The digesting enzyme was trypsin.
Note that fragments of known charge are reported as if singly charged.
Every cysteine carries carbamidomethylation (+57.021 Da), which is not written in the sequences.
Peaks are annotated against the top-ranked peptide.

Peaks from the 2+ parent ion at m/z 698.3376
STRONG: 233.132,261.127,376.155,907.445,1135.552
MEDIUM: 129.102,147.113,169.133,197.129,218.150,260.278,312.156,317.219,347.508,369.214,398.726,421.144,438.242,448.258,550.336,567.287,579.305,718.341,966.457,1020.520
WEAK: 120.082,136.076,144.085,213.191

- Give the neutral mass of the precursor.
  From (m/z − 1.00728) × 2 we get 1394.661 Da.

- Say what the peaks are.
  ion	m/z
y1	147.113
y2	218.150
y3	317.219
y4	448.258
y5	579.305
y8	907.445
y9	1020.520
y10	1135.552
b2	261.127
b3	376.155
y1-H2O	129.102
b2-CH4SO	197.129
b3-CH4SO	312.156
a2	233.132

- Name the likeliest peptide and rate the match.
  M[Oxidation]LDLEQAMMVAK
Match probability: 0.99

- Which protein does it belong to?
  Uncharacterized protein LOC118277469 isoform X1 (LOC118277469, A0A9R0EX24, Spodoptera frugiperda), residues 7095 to 7106 (shared; other genes: 2).

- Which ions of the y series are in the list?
  y1, y2, y3, y4, y5, y8, y9 and y10.

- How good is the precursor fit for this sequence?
  The calculated m/z equals 698.3377; accordingly, the error equals -0.1 ppm.

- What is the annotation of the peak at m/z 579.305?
  m/z 579.305 = y5; the last 5 residues (MMVAK), charge 1+.